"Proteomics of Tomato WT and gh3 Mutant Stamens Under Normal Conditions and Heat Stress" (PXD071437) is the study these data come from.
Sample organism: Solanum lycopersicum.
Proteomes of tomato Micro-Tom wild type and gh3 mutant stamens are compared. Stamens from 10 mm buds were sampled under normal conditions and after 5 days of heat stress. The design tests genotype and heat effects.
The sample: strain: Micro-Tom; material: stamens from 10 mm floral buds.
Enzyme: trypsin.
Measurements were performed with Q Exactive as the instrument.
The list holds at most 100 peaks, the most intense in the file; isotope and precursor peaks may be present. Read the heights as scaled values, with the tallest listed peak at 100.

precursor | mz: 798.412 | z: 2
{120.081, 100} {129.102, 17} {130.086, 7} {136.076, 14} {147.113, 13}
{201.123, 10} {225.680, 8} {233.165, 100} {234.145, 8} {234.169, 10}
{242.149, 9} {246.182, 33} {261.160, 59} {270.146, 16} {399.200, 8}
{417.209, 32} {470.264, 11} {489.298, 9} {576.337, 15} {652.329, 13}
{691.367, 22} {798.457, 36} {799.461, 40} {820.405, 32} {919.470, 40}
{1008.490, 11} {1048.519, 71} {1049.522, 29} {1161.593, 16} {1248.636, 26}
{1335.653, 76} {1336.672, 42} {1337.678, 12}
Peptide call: FLSSIEVEDSKDVK
How sure: 0.99
From protein: NAP1-related protein 2 (A0A3Q7HU18)
Observed mass: 1594.809 Da
Annotated peaks: imm F 120.081; y1-18 129.102; y1-17 130.086; y1 147.113; LS internal 201.123; a2 233.165; a2 13C 234.169; y2 246.182; b2 261.160; b4-18 417.209; y4 489.298; y5 576.337; y6 691.367; y7 820.405; y8 919.470; y9 1048.519; y9 13C 1049.522; y10 1161.593; y11 1248.636; y12 1335.653